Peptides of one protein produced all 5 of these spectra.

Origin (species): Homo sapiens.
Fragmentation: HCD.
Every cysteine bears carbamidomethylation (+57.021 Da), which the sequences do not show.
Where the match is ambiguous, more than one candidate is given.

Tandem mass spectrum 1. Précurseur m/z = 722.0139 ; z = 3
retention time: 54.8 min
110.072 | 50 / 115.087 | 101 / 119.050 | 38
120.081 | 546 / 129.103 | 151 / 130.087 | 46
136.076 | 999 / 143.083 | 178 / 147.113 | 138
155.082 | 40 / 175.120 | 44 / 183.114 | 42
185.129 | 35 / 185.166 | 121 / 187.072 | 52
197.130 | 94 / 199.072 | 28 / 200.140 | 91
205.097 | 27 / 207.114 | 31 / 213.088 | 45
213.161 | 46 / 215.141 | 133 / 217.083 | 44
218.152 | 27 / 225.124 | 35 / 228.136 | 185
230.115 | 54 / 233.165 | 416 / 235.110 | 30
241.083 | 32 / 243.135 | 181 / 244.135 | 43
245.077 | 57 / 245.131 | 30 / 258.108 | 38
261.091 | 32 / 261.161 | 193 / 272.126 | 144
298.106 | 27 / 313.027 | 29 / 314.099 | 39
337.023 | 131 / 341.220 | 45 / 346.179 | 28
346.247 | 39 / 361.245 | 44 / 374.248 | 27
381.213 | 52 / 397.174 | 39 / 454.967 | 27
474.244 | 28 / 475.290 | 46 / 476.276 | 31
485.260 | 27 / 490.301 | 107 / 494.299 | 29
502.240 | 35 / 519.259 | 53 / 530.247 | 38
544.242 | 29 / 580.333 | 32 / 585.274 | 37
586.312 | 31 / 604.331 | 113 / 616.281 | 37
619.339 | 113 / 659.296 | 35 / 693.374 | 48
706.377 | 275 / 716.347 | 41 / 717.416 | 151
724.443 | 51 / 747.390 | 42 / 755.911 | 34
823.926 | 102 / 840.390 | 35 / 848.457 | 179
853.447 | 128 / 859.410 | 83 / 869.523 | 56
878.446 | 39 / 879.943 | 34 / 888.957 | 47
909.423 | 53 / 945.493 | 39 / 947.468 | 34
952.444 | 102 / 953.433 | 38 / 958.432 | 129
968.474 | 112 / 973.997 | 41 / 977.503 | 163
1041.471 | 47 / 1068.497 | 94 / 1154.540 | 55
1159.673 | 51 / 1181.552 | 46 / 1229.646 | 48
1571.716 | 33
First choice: FISHSQEETQEMLEEAKK
Assignment confidence: 99%
Peaks accounted for: 110.072: immonium H; 120.081: immonium F; 129.103: y1-18; 130.087: y1-17; 147.113: y1; 233.165: a2; 261.161: b2; 346.247: y3; 475.290: y4; 530.247: b9^2; 604.331: y5; 716.347: prec-17^3; 717.416: y6; 840.390: y14^2; 848.457: y7; 952.444: y16^2; 958.432: b8; 977.503: y8; 1041.471: b9-18

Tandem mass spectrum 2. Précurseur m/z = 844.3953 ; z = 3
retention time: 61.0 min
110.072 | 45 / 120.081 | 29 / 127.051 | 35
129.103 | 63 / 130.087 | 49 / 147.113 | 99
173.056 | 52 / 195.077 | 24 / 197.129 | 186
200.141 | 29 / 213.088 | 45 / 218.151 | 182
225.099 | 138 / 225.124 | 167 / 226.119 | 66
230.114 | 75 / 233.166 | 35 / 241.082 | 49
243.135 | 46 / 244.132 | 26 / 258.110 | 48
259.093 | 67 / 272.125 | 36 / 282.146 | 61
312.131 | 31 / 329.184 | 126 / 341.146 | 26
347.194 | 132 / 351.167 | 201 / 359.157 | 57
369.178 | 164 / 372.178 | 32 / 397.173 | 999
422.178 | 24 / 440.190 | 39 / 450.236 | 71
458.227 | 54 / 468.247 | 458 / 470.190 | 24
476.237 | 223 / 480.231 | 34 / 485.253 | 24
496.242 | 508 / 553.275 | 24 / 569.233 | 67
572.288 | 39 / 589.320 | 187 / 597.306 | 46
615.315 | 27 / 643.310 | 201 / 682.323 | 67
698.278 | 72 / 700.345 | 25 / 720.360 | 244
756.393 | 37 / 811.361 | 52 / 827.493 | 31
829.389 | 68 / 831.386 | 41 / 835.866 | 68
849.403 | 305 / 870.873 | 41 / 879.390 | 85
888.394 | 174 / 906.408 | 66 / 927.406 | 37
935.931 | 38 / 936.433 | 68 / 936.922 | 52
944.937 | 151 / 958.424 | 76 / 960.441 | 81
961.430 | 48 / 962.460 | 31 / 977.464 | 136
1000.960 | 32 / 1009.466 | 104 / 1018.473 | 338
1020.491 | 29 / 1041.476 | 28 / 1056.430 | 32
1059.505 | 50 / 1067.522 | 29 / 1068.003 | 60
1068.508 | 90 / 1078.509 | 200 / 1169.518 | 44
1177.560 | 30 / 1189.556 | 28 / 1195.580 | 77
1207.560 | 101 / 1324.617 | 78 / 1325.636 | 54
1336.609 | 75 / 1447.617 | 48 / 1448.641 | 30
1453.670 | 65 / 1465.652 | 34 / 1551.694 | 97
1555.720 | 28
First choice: (pyro)-QIGDVFISHSQEETQEMLEEAK
Assignment confidence: 99%
Peaks accounted for: 110.072: immonium H; 120.081: immonium F; 129.103: y1-18; 130.087: y1-17; 147.113: y1; 173.056: internal-GD; 197.129: a2; 200.141: y2-18; 218.151: y2; 225.099: internal-SH; 225.124: b2; 230.114: internal-TQ; 241.082: internal-EE-18; 243.135: internal-LE; 258.110: internal-QE; 259.093: internal-EE; 272.125: internal-GDV; 282.146: b3; 312.131: internal-SHS; 329.184: y3-18; 341.146: internal-ETQ-18; 347.194: y3; 359.157: internal-ETQ; 369.178: a4; 372.178: internal-LEE; 397.173: b4; 440.190: internal-SHSQ; 458.227: y4-18; 468.247: a5; 476.237: y4; 480.231: y8-18^2; 485.253: internal-FISH; 496.242: b5; 572.288: y5-17; 589.320: y5; 615.315: a6; 643.310: b6; 720.360: y6; 756.393: b7; 831.386: y7-18; 835.866: y14-18^2; 849.403: y7; 879.390: y15-18^2; 888.394: y15^2; 906.408: b16^2; 935.931: y16-18^2; 936.433: y16-17^2; 944.937: y16^2; 960.441: y8-17; 977.464: y8; 1009.466: y17-18^2; 1018.473: y17^2; 1067.522: b10; 1068.003: y18^2; 1068.508: y18^2+i; 1078.509: y9; 1177.560: b11-18; 1189.556: y10-18; 1195.580: b11; 1207.560: y10; 1324.617: b12; 1336.609: y11; 1447.617: y12-17; 1453.670: b13; 1551.694: y13

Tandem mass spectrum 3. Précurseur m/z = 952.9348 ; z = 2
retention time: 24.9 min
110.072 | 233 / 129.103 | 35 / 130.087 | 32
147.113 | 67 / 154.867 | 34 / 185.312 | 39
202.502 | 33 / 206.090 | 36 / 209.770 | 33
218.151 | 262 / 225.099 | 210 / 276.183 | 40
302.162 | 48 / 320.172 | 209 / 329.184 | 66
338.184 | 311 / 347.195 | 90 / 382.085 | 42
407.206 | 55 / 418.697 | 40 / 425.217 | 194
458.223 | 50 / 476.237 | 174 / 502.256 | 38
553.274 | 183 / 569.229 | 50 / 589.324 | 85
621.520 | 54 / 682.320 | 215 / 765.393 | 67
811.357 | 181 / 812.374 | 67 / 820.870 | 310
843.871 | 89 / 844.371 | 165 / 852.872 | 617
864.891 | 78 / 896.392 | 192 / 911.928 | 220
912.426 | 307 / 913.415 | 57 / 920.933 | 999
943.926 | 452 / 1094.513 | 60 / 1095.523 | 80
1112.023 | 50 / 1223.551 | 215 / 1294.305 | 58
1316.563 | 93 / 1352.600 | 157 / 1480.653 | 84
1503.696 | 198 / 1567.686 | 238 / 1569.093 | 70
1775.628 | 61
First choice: ISHSQEETQEM(ox)LEEAK
Assignment confidence: 99%
Peaks accounted for: 110.072: immonium H; 129.103: y1-18; 130.087: y1-17; 147.113: y1; 218.151: y2; 225.099: internal-SH; 320.172: b3-18; 329.184: y3-18; 338.184: b3; 347.195: y3; 407.206: b4-18; 425.217: b4; 458.223: y4-18; 476.237: y4; 553.274: b5; 589.324: y5; 682.320: b6; 811.357: b7; 843.871: y14-18^2; 844.371: b14^2; 852.872: y14^2; 896.392: y15^2; 920.933: prec-64^2; 943.926: prec-18^2; 1094.513: y9; 1095.523: y9+i; 1223.551: y10; 1316.563: b11; 1352.600: y11; 1480.653: y12; 1503.696: y13-64; 1567.686: y13

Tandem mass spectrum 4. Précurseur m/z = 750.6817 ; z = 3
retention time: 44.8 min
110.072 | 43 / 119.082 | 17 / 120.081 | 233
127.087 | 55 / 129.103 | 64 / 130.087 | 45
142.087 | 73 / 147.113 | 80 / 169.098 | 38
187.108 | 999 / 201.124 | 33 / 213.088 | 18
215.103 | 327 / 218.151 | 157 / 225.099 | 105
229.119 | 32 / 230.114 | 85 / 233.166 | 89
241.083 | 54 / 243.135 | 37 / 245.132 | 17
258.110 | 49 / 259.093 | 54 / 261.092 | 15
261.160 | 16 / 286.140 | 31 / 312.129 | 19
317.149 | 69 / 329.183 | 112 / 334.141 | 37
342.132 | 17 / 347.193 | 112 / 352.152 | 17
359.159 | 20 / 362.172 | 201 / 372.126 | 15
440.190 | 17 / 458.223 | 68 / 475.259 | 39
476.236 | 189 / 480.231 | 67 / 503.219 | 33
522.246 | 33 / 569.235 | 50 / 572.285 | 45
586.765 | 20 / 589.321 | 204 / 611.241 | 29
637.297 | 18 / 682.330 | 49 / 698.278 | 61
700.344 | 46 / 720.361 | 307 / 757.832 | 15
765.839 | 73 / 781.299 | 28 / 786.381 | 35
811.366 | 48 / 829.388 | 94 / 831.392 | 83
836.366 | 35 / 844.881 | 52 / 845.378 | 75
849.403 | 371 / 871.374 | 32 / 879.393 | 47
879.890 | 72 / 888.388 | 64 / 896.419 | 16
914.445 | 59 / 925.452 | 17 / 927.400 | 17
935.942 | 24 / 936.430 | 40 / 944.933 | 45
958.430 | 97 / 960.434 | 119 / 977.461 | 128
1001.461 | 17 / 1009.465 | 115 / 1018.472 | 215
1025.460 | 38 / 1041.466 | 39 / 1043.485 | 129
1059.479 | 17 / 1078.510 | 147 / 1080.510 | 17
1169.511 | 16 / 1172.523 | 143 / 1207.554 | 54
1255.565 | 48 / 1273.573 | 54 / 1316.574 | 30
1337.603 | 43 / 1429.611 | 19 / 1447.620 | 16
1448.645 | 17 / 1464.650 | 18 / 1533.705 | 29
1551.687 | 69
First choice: DVFISHSQEETQEMLEEAK
Assignment confidence: 99%
Peaks accounted for: 110.072: immonium H; 120.081: immonium F; 129.103: y1-18; 130.087: y1-17; 147.113: y1; 187.108: a2; 201.124: y2-17; 215.103: b2; 218.151: y2; 225.099: internal-SH; 230.114: internal-TQ; 233.166: internal-FI-28; 241.083: internal-EE-18; 243.135: internal-LE; 245.132: internal-ML; 258.110: internal-QE; 259.093: internal-EE; 261.092: internal-EM; 261.160: internal-FI; 312.129: internal-SHS; 329.183: y3-18; 347.193: y3; 359.159: internal-ETQ; 362.172: b3; 440.190: internal-SHSQ; 458.223: y4-18; 475.259: b4; 476.236: y4; 480.231: y8-18^2; 503.219: internal-EMLE; 522.246: b9^2; 586.765: b10^2; 589.321: y5; 637.297: b11^2; 720.361: y6; 765.839: b13^2; 786.381: b7; 831.392: y7-18; 836.366: y14-17^2; 844.881: y14^2; 845.378: y14^2+i; 849.403: y7; 879.393: b15-17^2; 879.890: y15-17^2; 888.388: y15^2; 896.419: b8-18; 914.445: b8; 936.430: y16-17^2; 944.933: y16^2; 960.434: y8-17; 977.461: y8; 1009.465: y17-18^2; 1018.472: y17^2; 1025.460: b9-18; 1043.485: b9; 1059.479: y18-17^2; 1078.510: y9; 1172.523: b10; 1207.554: y10; 1255.565: b11-18; 1273.573: b11; 1447.620: y12-17; 1464.650: y12; 1551.687: y13

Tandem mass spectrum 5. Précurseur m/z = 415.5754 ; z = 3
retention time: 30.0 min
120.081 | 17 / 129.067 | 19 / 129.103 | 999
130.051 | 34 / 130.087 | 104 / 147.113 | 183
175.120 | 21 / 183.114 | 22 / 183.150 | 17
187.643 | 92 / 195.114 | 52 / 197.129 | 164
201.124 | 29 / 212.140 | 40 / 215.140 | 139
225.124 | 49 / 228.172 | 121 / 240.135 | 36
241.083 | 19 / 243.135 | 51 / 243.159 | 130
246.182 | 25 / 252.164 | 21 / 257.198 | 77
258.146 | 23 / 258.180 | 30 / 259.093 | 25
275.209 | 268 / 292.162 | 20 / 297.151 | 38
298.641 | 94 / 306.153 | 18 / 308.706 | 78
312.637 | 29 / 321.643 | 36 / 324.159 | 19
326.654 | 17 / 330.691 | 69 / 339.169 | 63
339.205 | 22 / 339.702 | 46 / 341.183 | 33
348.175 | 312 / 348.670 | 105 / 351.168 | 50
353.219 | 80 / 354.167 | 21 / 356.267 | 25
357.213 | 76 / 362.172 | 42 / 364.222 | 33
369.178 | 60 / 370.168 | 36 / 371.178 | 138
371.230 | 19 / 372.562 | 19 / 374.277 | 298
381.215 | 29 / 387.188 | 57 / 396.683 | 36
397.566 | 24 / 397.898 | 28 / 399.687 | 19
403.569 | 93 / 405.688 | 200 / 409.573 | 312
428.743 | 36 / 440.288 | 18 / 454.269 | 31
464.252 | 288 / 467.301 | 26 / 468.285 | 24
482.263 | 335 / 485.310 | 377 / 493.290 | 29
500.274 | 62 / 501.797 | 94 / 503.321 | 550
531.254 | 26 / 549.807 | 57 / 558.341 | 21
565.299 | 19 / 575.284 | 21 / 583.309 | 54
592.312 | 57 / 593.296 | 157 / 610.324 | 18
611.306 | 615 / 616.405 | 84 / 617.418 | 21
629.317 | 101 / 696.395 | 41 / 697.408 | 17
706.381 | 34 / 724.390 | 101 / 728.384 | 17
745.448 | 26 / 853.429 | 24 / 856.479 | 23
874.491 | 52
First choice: ELKEEIEVKK
Assignment confidence: 99%
Peaks accounted for: 129.103: y1-18; 130.087: y1-17; 147.113: y1; 187.643: y3^2; 215.140: a2; 225.124: b2-18; 228.172: internal-VK; 240.135: internal-KE-18; 241.083: internal-EE-18; 243.135: b2; 243.159: y4-18^2; 252.164: y4^2; 257.198: y2-18; 258.146: internal-KE; 258.180: y2-17; 259.093: internal-EE; 275.209: y2; 306.153: b5-18^2; 308.706: y5^2; 339.205: internal-EVK-18; 353.219: b3-18; 356.267: y3-18; 357.213: internal-EVK; 364.222: y6-18^2; 369.178: internal-KEE-18; 371.230: b3; 372.562: y9^3; 374.277: y3; 387.188: internal-KEE; 409.573: prec-18^3; 428.743: y7-18^2; 482.263: b4-18; 485.310: y4-18; 500.274: b4; 501.797: y8^2; 503.321: y4; 549.807: b9^2; 558.341: y9^2; 611.306: b5-18; 616.405: y5; 629.317: b5; 724.390: b6-18; 745.448: y6; 853.429: b7-18; 856.479: y7-18; 874.491: y7

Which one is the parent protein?
Prefoldin subunit 4 (PFDN4, Q9NQP4).

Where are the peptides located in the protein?
ELKEEIEVKK (35-44), QIGDVFISHSQEETQEMLEEAK (70-91), DVFISHSQEETQEMLEEAK (73-91), FISHSQEETQEMLEEAKK (75-92), ISHSQEETQEMLEEAK (76-91).

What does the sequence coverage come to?
The sequence coverage is 33 of 134 residues, equal to 25%.